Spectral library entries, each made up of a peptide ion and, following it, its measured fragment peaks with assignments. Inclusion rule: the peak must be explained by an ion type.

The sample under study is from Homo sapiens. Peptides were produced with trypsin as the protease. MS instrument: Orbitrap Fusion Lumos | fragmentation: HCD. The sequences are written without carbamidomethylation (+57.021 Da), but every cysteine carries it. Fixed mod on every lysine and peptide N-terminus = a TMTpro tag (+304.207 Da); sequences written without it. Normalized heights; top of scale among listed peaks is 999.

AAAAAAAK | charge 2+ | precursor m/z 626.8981
285.155	31	int. AAAA
305.214	353	cleaved tag
348.256	217	a1
376.251	846	b1
419.293	59	a2
447.289	728	b2
451.320	733	y1
490.331	83	a3
518.326	848	b3
522.357	730	y2
561.367	69	a4
589.363	916	b4
593.395	804	y3
617.893	75	precursor-H2O++
632.409	53	a5
660.400	999	b5
664.432	626	y4
703.442	44	a6
731.437	951	b6
735.469	619	y5
802.474	659	b7
806.506	401	y6
877.543	635	y7
Confidence in the match: very high

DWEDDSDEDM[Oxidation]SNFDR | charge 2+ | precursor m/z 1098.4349
175.119	885	y1
305.214	107	cleaved tag
420.241	999	b1
437.213	81	y3
551.257	182	y4
578.325	113	a2
606.320	183	b2
638.289	122	y5
721.326	740	y6-CH4SO
735.364	244	b3
785.323	227	y6
836.353	167	y7-CH4SO
850.389	299	b4
1029.393	169	y8
1052.446	87	b6
1066.435	370	precursor-CH4SO++
1167.461	630	y10-CH4SO
1231.453	117	y10
1232.453	164	y10 iso1
1282.479	340	y11-CH4SO
1283.483	404	y11-CH4SO iso1
1296.522	89	b8
1297.523	114	b8 iso1
1346.471	129	y11
1347.481	159	y11 iso1
1383.547	115	a9
1397.509	118	y12-CH4SO
1398.510	164	y12-CH4SO iso1
1411.545	355	b9
1412.546	422	b9 iso1
1712.621	219	y14-CH4SO
Confidence in the match: very high

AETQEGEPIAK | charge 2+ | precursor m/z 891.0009
305.214	116	cleaved tag
348.256	50	a1
376.251	221	b1
451.320	329	y1
505.294	290	b2
522.357	360	y2
606.342	170	b3
635.442	42	y3
706.404	41	a4
732.494	999	y4
734.399	177	b4
835.449	56	a5
843.529	39	y5-H2O
863.442	292	b5
881.995	99	precursor-H2O++
918.557	241	y6
920.463	162	b6
1021.511	152	a7
1029.589	51	y7-H2O
1031.497	51	b7-H2O
1047.599	115	y7
1049.506	894	b7
1146.558	83	b8
1157.657	34	y8-H2O
1175.657	40	y8
1231.646	69	a9
1242.620	29	b9-NH3
1259.643	253	b9
1276.703	90	y9
1330.678	189	b10
1405.743	86	y10
Confidence in the match: very high